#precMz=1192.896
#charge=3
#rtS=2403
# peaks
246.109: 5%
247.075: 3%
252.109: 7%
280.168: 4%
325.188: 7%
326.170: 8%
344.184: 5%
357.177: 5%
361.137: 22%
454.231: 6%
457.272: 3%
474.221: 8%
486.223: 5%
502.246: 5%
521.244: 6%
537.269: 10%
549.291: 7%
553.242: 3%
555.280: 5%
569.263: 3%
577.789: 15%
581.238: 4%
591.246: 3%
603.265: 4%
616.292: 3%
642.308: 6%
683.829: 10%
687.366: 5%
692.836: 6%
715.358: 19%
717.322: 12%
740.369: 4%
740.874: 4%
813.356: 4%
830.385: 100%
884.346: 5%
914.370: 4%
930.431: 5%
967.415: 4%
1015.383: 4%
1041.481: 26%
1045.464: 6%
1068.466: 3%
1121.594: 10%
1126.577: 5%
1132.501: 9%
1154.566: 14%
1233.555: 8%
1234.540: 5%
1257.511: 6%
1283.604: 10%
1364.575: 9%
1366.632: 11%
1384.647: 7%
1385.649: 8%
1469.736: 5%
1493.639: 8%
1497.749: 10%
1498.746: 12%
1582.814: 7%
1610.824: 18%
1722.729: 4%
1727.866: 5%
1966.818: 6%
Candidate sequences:
1. DMVRNVDPNIETLITQDIEM(+15.99)TSDVNHN(+0.98)DIAF: 0.85
2. none of these: 0.15
Modified residues: oxidation on M20 and deamidation on N27
Calculated monoisotopic mass: 3575.6396 Da
Share of listed intensity explained: 73%
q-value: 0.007
Measured neutral mass: 3575.666 Da
Explained peaks: 717.322 y6; 930.431 y8 +VN; 1045.464 y9 +D; 1132.501 y10 +S; 1233.555 y11 +T; 1966.818 y17; 247.075 b2 +DM; 502.246 b4 +VR; 616.292 b5 +N; 715.358 b6 +V; 830.385 b7 +D; 1041.481 b9 +PN; 521.244 b9 2+; 1154.566 b10 +I; 577.789 b10 2+; 1283.604 b11 +E; 642.308 b11 2+; 1384.647 b12 +T; 692.836 b12 2+; 1497.749 b13 +L; 1610.824 b14 +I; 813.356 b7-NH3; 569.263 b10-NH3 2+; 1366.632 b12-H2O; 683.829 b12-H2O 2+; 740.369 b13-H2O 2+; 687.366 a6; 1126.577 a10; 252.109 int NH; 325.188 int PNI; 326.170 int IET-H2O; 344.184 int IET; 357.177 int NIE; 454.231 int PNIE; 486.223 int QDIE; 555.280 int PNIET; 740.874 b13-H2O 2+ M+1; 1385.649 b12 M+1; 1498.746 b13 M+1

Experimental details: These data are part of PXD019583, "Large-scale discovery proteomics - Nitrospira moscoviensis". Species of origin: Nitrospira moscoviensis. The protease here was chymotrypsin. Instrument used: Q Exactive.